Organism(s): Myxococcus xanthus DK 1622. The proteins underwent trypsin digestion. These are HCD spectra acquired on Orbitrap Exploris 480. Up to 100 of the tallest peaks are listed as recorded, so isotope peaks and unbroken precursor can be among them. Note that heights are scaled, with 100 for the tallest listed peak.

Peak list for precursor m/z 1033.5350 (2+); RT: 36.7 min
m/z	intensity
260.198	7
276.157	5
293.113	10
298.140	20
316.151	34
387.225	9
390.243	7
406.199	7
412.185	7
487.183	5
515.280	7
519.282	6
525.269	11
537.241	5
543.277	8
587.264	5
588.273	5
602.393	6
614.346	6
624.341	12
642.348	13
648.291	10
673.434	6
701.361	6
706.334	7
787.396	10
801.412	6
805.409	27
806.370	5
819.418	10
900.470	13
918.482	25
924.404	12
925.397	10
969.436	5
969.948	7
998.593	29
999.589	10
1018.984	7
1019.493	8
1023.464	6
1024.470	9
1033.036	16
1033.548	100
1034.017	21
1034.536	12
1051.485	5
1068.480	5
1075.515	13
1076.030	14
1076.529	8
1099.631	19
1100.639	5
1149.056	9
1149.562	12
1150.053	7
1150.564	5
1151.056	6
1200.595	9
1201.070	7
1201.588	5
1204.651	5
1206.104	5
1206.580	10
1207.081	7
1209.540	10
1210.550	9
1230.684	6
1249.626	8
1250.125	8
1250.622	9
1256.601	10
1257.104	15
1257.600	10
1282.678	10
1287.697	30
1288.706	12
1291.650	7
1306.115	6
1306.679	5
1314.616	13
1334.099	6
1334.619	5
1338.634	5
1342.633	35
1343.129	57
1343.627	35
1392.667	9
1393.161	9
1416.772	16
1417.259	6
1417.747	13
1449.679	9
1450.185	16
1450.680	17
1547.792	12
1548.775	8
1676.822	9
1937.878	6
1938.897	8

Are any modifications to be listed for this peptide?
None.

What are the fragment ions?
y13 1287.697, y10 998.593, y11 1099.631, y14 1416.772, y13 isotope 1288.706, y15 1547.792, y10 isotope 999.589, y16 1676.822, b3 390.243, y2 260.198, y12 1230.684, y6 602.393, b4 519.282, y7 673.434, y11 isotope 1100.639, b9 1068.480

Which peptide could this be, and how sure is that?
ILYEMEGMTPEVATGALKL
Confidence: firm, 99%